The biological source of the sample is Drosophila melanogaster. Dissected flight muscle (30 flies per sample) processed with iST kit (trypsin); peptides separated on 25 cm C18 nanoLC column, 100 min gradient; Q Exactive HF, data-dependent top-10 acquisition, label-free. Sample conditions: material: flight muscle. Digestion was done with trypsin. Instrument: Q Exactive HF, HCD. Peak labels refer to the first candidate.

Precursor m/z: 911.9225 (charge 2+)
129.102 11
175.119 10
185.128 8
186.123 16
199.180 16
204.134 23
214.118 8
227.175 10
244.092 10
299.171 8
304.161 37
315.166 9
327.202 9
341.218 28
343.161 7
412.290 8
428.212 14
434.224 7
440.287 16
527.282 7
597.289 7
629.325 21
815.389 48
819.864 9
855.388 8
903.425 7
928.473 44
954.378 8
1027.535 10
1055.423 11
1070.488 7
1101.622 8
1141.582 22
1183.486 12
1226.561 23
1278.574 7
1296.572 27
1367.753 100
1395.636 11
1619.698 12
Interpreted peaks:
204.13  y(2)
434.22  y(4)
597.29  y(5)
954.38  y(8)
1055.42  y(9)
1183.49  y(10)
1296.57  y(11)
1395.64  y(12)
819.86  y(14)^2
855.39  y(15)^2
185.13  b(2)
299.17  b(3)
428.21  b(4)
527.28  b(5)
1226.56  b(11)
1619.70  b(14)
129.10  y(1)-H2O
186.12  y(2)-H2O
315.17  y(3)-H2O
1278.57  y(11)-H2O
341.22  VLQ internal
343.16  NEV internal
Possible identities:
#1 IANEVLQTGYDYTEGK with a sodium ion in place of a proton (+21.982 Da) (unlocalised): 0.90
Measured neutral mass: 1821.830 Da